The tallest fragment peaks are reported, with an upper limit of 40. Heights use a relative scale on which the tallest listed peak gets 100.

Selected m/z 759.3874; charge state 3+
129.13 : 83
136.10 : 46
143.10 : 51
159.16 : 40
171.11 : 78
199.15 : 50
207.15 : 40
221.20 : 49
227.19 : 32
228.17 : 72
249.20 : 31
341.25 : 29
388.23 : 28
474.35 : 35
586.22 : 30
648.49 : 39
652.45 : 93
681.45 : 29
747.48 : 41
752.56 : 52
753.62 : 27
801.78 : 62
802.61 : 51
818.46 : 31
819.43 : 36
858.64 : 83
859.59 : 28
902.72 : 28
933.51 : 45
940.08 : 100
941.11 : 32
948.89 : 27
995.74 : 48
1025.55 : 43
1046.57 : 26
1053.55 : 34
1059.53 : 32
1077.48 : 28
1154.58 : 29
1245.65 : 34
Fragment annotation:
m/z 474.35: y4+
m/z 818.46: y7+ +QTD
m/z 933.51: y8+ +D
m/z 1046.57: y9+ +I
m/z 1245.65: y12+ +GAA
m/z 752.56: y14++ +EE
m/z 801.78: y15++ +V
m/z 858.64: y16++ +L
m/z 940.08: y17++ +Y
m/z 1053.55: y19++ +VQ
m/z 171.11: b2+ +AV
m/z 143.10: a2+
m/z 136.10: imm. Y
Peptide: AVVQYLVEEGAAIDQTDKNGR, probability 0.99
Mods: none
Formula: C97H158N28O35
Calculated mass: 2275.1444 Da
Precursor mass error: -1.8 ppm
Intensity explained: 38%
Bonds covered: 10 of 20
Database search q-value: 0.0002
Source protein: Protein TANC1 (TANC1, Q9C0D5)
Position in protein: 1192-1212
Organism: Homo sapiens
Order not fixed by the main ion series: A1-V2, V3-Q4, G10-A12, Q15-D17, K18-R21

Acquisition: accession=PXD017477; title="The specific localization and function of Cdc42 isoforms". Species of origin: Homo sapiens. Sample details: strain: HEK; material: cell lysate; extract: GFP-Trap immunoprecipitation, on-bead trypsin/LysC digest; time: 2 days after transfection. Digestion was done with trypsin. Fragment spectra were generated by HCD and measured on Orbitrap Fusion. Fragment m/z values are accurate only to about 0.5.